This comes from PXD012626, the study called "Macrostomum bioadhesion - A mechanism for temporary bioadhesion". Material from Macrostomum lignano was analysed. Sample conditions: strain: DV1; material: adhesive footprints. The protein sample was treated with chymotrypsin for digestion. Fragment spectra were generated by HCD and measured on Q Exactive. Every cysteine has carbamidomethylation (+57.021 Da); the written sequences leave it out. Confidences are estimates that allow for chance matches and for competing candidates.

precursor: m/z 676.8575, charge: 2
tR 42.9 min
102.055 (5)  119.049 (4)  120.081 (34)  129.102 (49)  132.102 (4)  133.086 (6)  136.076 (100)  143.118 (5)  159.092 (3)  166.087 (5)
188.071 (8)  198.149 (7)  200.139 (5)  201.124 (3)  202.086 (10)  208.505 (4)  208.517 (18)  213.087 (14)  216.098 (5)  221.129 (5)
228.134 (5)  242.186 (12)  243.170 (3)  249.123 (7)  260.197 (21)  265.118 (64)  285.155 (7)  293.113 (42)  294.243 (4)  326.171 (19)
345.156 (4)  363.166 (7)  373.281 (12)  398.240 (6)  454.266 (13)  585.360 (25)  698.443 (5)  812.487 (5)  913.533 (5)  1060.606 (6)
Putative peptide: YEFTNLPDLKL (secure, 99%)
Chemical formula: C64H97N13O19
Explained intensity: 75%
Bond coverage: 8 of 10
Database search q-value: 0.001
Protein: CTCK domain-containing protein (BOX15_Mlig003285g2, A0A267DH00)
Position in protein: 136-146
Residues the ladder does not order: Y1-E2, P7-D8
Fragment matches: immonium E 102.055; immonium F 120.081; y1 132.102; immonium Y 136.076; int NL-CO 200.139; int PD 213.087; int TN 216.098; int FT-CO 221.129; int NL 228.134; y2-H2O 242.186; y2-NH3 243.170; int FT 249.123; y2 260.197; a2 265.118; b2 293.113; int LPD 326.171; int FTN-H2O 345.156; int FTN 363.166; y3 373.281; int PDLK 454.266; y5 585.360; y6 698.443; y7 812.487; y8 913.533; y9 1060.606